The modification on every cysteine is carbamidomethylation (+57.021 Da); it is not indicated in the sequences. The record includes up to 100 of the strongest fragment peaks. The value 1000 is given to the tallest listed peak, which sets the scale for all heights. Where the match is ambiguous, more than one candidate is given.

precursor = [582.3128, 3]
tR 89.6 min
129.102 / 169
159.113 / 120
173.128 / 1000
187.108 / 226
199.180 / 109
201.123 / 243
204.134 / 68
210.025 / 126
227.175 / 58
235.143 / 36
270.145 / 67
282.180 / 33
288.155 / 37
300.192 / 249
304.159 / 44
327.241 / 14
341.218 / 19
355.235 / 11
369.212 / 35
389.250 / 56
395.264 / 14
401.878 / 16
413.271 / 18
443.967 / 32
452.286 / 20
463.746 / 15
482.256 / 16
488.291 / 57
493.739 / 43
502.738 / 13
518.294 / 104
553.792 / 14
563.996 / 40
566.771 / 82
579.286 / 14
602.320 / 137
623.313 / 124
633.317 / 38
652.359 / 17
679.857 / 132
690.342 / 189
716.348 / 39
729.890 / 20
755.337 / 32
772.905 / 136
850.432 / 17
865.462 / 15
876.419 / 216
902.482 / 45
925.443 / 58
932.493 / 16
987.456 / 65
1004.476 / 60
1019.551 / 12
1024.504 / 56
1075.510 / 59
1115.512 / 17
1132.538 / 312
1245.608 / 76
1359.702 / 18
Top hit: TVSVLLGAQWGDEGKGK
Confidence: secure
Modifications: none; Elemental formula: C77H125N21O25; Precursor error: +0.6 ppm; Intensity explained: 79%; Protein match: Adenylosuccinate synthetase (adss-1, P91134); Position in protein: 30-46; Taxon: Caenorhabditis elegans; Residues whose order the peaks leave open: T1-V2, G14-K15, G16-K17
Peak annotations: y1-H2O 129.102, a2 173.128, y2-NH3 187.108, internal LL-CO 199.180, b2 201.123, y2 204.134, internal LL 227.175, b3-H2O 270.145, internal SVL-H2O 282.180, b3 288.155, internal SVL 300.192, internal LLGA 355.235, b4-H2O 369.212, y4 389.250, y9-H2O^2 493.739, y9^2 502.738, y5 518.294, y11^2 566.771, y12^2 623.313, y6 633.317, y13^2 679.857, y7 690.342, y15^2 772.905, y8 876.419, y9-NH3 987.456, y9 1004.476, y10 1075.510, y11-NH3 1115.512, y11 1132.538, y12 1245.608

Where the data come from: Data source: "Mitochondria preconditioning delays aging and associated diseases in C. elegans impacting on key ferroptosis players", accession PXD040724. This sample is of Caenorhabditis elegans origin. Sample details: material: whole worms; extract: tryptic digest of worm lysate. Enzymatic digestion was performed using trypsin. Run on Q Exactive.